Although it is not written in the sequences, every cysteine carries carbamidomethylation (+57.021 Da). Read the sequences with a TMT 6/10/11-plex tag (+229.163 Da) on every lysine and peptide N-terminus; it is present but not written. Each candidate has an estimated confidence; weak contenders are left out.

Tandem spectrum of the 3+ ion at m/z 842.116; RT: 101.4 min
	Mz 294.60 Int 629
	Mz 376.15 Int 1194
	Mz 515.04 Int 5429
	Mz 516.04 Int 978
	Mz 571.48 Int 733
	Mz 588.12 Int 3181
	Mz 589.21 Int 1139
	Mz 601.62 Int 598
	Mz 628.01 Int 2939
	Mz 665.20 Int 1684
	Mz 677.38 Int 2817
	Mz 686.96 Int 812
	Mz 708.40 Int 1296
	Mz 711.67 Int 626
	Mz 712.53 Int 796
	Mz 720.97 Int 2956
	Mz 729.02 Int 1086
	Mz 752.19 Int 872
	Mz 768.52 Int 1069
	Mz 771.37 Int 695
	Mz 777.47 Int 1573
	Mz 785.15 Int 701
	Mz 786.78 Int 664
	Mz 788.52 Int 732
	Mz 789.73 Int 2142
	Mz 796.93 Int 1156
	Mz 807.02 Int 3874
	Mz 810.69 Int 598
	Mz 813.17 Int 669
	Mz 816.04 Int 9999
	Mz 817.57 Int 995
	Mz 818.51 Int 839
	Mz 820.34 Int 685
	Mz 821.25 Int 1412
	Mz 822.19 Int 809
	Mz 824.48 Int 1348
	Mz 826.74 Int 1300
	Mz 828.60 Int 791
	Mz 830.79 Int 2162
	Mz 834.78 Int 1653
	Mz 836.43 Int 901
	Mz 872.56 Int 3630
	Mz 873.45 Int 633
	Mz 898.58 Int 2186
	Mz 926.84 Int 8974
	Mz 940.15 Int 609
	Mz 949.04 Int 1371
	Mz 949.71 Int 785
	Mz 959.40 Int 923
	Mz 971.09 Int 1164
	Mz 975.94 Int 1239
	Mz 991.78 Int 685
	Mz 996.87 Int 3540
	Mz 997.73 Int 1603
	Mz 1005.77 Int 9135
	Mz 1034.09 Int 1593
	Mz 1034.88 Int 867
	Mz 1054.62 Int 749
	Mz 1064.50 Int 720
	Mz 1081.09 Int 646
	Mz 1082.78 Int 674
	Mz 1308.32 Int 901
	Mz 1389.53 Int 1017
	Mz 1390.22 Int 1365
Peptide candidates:
* RYAEFSSALVSINQTIPNER: 0.90
Mods: only the fixed ones
Share of listed intensity explained: 35%
Cleavages seen: 10 of 19
Protein: Vacuolar protein sorting-associated protein 52 homolog (Vps52, Q8C754)
Protein positions: 512-531
Stretches of unproven order: R1-S6, S7-A8, P17-R20
Peak annotations: 515.04 (y4); 516.04 (y4 13C); 571.48 (b8 2+); 628.01 (b9 2+); 677.38 (b10 2+); 720.97 (b11 2+); 768.52 (b12-H2O 2+); 771.37 (y14 2+); 777.47 (b12 2+); 834.78 (b13 2+); 836.43 (p-H2O 3+); 898.58 (b14 2+); 940.15 (b15-H2O 2+); 949.04 (b15 2+); 996.87 (b16-H2O 2+); 1005.77 (b16 2+)

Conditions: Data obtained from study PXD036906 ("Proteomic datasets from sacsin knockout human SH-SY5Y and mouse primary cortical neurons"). Sampled organism(s): Mus musculus. Digestion protease: trypsin. The experiment used CID for fragmentation. Expect fragment mass errors of up to 0.5 m/z.